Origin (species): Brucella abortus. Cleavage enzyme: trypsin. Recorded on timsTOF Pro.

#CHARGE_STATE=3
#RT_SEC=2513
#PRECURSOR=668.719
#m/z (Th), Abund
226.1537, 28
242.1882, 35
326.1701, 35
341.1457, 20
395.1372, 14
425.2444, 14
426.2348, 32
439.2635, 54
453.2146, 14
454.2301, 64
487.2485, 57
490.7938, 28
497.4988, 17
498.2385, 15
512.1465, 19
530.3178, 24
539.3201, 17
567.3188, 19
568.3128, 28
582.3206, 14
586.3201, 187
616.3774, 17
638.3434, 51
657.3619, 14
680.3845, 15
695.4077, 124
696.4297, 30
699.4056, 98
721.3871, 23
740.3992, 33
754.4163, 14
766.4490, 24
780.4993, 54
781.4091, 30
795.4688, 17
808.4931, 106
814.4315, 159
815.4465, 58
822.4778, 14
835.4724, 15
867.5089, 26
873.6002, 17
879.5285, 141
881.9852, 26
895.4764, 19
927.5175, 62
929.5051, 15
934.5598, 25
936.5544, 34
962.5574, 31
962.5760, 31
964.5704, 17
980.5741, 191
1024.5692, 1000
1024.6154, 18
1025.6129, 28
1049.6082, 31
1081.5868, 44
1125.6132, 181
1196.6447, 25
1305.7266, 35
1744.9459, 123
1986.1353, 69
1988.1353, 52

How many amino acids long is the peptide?
19 amino acid residues.

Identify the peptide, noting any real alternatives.
* LKPDAGILATPIDIVENPK (99%)

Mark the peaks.
226.15 = y2-H2O | 242.19 = b2 | 326.17 = internal-PID | 341.15 = internal-ENP | 454.23 = internal-PDAGI | 487.25 = y4 | 490.79 = b10++ | 530.32 = b11-H2O++ | 539.32 = b11++ | 568.31 = y5-H2O | 582.32 = b6 | 586.32 = y5 | 695.41 = b7 | 699.41 = y6 | 780.50 = a8 | 808.49 = b8 | 814.43 = y7 | 815.45 = b16-NH3++ | 879.53 = b9 | 881.99 = y17++ | 927.52 = y8 | 962.58 = b10-H2O | 980.57 = b10 | 1024.57 = y9 | 1125.61 = y10 | 1196.64 = y11 | 1305.73 = b13 | 1744.95 = y17-H2O

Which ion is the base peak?
At m/z 1024.5692 the ion is y9, which denotes the last 9 residues (PIDIVENPK), charge 1+.

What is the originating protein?
Lipoprotein (BruAb2_0273, Q579H7), residues 165 to 183.

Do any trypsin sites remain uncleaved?
No, none.